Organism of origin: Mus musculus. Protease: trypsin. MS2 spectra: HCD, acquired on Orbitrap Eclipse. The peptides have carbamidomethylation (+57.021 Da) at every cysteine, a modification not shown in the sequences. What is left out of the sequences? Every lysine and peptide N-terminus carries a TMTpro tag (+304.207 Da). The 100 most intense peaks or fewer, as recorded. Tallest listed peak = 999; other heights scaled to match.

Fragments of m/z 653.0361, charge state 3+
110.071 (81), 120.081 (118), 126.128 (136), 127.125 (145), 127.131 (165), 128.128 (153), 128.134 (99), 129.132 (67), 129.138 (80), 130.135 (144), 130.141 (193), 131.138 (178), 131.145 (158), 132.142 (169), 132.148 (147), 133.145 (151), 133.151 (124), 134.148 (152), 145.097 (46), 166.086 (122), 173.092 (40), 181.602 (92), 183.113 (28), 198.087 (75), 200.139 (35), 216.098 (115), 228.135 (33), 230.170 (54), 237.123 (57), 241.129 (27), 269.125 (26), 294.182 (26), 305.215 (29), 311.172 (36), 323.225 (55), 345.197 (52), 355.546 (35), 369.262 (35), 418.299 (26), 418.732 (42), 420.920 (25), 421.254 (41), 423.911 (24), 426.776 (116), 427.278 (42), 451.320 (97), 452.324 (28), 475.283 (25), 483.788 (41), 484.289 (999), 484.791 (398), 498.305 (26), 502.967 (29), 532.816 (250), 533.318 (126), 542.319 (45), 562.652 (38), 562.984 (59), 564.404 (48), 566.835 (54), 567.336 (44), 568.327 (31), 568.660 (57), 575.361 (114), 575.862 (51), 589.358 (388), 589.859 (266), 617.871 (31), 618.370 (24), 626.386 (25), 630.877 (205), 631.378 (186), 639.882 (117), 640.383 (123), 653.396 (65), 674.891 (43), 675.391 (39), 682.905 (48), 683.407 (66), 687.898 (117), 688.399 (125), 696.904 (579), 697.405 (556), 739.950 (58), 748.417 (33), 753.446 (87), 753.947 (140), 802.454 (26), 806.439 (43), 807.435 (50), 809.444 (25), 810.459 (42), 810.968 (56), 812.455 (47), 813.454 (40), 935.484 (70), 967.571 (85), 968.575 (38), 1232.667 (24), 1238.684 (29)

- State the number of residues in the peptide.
  The peptide has 12 residues.

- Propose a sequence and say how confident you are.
  - KDDPLTNLNTAF - 99%

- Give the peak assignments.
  [(166.086, "y(1)"), (237.123, "y(2)"), (369.262, "b(1)^2+"), (426.776, "b(2)^2+"), (967.571, "b(3)"), (484.289, "b(3)^2+"), (532.816, "b(4)^2+"), (589.358, "b(5)^2+"), (639.882, "b(6)^2+"), (696.904, "b(7)^2+"), (753.446, "b(8)^2+"), (475.283, "b(3)-H2O^2+"), (630.877, "b(6)-H2O^2+"), (687.898, "b(7)-H2O^2+"), (145.097, "int(TA-CO)"), (173.092, "int(TA)"), (198.087, "int(TN-H2O)"), (200.139, "int(NL-CO)"), (216.098, "int(TN)"), (228.135, "int(NL)"), (120.081, "imm. F"), (305.215, "tag ion"), (126.128, "tag reporter"), (127.125, "tag reporter"), (127.131, "tag reporter"), (128.128, "tag reporter"), (128.134, "tag reporter"), (129.132, "tag reporter"), (129.138, "tag reporter"), (130.135, "tag reporter"), (130.141, "tag reporter"), (131.138, "tag reporter"), (131.145, "tag reporter"), (132.142, "tag reporter"), (132.148, "tag reporter"), (133.145, "tag reporter"), (133.151, "tag reporter"), (134.148, "tag reporter"), (427.278, "b(2)^2+ isotope"), (484.791, "b(3)^2+ isotope"), (533.318, "b(4)^2+ isotope"), (589.859, "b(5)^2+ isotope"), (631.378, "b(6)-H2O^2+ isotope"), (640.383, "b(6)^2+ isotope"), (688.399, "b(7)-H2O^2+ isotope"), (697.405, "b(7)^2+ isotope"), (753.947, "b(8)^2+ isotope"), (968.575, "b(3) isotope")]

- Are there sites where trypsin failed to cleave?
  The chain stayed uncut after K1, which makes 1.

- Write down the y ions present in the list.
  y1 and y2.

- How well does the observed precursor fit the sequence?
  The calculated m/z is 653.0344, so the error is +2.6 ppm.

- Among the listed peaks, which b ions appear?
  b1, b2, b3, b4, b5, b6, b7 and b8.